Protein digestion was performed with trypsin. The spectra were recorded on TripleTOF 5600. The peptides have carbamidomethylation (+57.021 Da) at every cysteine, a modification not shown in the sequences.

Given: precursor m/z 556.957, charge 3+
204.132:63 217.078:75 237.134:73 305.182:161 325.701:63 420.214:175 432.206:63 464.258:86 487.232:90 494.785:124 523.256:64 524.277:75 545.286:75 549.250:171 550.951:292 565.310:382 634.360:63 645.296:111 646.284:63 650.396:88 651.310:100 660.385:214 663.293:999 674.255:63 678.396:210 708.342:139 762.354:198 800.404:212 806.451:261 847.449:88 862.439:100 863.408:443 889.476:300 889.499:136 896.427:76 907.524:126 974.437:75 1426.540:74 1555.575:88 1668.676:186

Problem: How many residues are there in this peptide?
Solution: It has 16 residues.

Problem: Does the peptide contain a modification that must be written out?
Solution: None to report.

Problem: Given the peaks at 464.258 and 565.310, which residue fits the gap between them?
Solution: The peaks are 101.052 apart, matching threonine (T) with residue mass 101.048.

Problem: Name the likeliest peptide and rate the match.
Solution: AVVHGTIQTVNEDTGK, 99%

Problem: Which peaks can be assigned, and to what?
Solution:
204.132  y2+
305.182  y3+
420.214  y4+
549.250  y5+
663.293  y6+
762.354  y7+
863.408  y8+
432.206  y8++
464.258  b5+
565.310  b6+
678.396  b7+
806.451  b8+
645.296  y6-H2O+
974.437  y9-NH3+
487.232  y9-H2O++
660.385  b7-H2O+
889.499  b9-H2O+
494.785  b10-H2O++
650.396  a7+
550.951  precursor-H2O+++
237.134  int. VH

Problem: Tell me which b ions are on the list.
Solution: b5, b6, b7 and b8.